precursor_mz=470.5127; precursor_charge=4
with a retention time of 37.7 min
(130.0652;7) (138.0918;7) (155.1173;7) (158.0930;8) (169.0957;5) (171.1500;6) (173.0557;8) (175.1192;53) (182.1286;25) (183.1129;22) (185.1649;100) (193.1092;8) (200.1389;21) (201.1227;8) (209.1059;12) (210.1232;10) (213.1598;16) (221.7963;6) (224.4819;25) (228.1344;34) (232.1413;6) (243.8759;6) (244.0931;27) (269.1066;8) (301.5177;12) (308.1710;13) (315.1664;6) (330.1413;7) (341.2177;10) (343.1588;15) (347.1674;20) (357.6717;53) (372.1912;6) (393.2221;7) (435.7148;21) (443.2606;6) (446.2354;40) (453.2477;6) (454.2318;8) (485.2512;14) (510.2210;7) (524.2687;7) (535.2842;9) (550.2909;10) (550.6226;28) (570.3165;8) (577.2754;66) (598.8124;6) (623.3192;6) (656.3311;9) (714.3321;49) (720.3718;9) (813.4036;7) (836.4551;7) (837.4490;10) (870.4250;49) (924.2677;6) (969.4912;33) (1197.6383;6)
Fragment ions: a2+ 185.16; y5+ 577.28; y6++ 357.67; y1+ 175.12; y8+ 870.43; y6+ 714.33; y4+ 446.24; int(VQ) 228.13; y9+ 969.49; int(DGA) 244.09; int(VQ-CO) 200.14; y8++ 435.71; y3+ 347.17; b2+ 213.16; int(DGAV) 343.16; y9++ 485.25; b3+ 341.22; y14++ 720.37; y13++ 656.33; y1-NH3+ 158.09; int(DG) 173.06; int(HM) 269.11; y3-NH3+ 330.14; y7+ 813.40; int(VGVH) 393.22; y12++ 598.81
Ranked matches: {"LVQVKDGAVVGVHMVGDR": 0.99}
PTMs: none
Elemental formula: C81H139N25O24S
Monoisotopic mass: 1878.0146 Da
Backbone bonds with an ion: 13 of 17
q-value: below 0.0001
From protein: Dihydrolipoyl dehydrogenase (lpdA, A0ABY6I409)
Protein's organism: Streptomyces peucetius

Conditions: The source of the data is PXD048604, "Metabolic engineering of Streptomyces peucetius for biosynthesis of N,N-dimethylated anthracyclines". The sample is from Streptomyces peucetius subsp. caesius. Proteolysis: trypsin. These are HCD spectra acquired on Q Exactive HF.